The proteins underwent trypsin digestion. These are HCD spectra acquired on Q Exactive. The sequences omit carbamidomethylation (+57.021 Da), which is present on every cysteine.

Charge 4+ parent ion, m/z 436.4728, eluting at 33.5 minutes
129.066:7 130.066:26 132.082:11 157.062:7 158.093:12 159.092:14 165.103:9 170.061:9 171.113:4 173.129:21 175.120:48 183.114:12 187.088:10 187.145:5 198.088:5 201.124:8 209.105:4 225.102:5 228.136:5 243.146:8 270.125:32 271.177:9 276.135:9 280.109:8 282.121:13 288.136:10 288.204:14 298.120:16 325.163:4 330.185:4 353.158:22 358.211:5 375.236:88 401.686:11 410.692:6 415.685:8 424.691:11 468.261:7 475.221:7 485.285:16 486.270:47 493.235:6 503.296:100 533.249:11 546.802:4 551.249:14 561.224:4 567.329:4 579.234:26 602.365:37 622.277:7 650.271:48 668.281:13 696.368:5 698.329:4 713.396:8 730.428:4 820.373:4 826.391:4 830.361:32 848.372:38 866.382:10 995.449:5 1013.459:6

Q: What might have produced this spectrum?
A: EWGSHAPTFQVQSIR, almost certain, 99%

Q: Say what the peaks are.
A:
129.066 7 ?
130.066 26 ?
132.082 11 ?
157.062 7 ?
158.093 12 y1-NH3
159.092 14 Imm-W
165.103 9 ?
170.061 9 ?
171.113 4 ?
173.129 21 internal-SI-CO
175.120 48 y1
183.114 12 internal-SI-H2O
187.088 10 ?
187.145 5 ?
198.088 5 ?
201.124 8 internal-SI
209.105 4 internal-HA
225.102 5 internal-SH
228.136 5 internal-QV
243.146 8 y4-H2O 2+
270.125 32 ?
271.177 9 y2-NH3
276.135 9 internal-FQ
280.109 8 ?
282.121 13 internal-GSH
288.136 10 a2
288.204 14 y2
298.120 16 b2-H2O
325.163 4 ?
330.185 4 ?
353.158 22 internal-GSHA
358.211 5 y3-NH3
375.236 88 y3
401.686 11 ?
410.692 6 ?
415.685 8 ?
424.691 11 b8-H2O 2+
468.261 7 ?
475.221 7 ?
485.285 16 y4-H2O
486.270 47 y4-NH3
493.235 6 ?
503.296 100 y4
533.249 11 ?
546.802 4 ?
551.249 14 ?
561.224 4 ?
567.329 4 ?
579.234 26 b5-H2O
602.365 37 y5
622.277 7 ?
650.271 48 b6-H2O
668.281 13 b6
696.368 5 ?
698.329 4 ?
713.396 8 y6-NH3
730.428 4 y6
820.373 4 ?
826.391 4 ?
830.361 32 ?
848.372 38 b8-H2O
866.382 10 b8
995.449 5 b9-H2O
1013.459 6 b9

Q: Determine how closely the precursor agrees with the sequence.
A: The computed m/z is 436.4707; the error is therefore +4.9 ppm.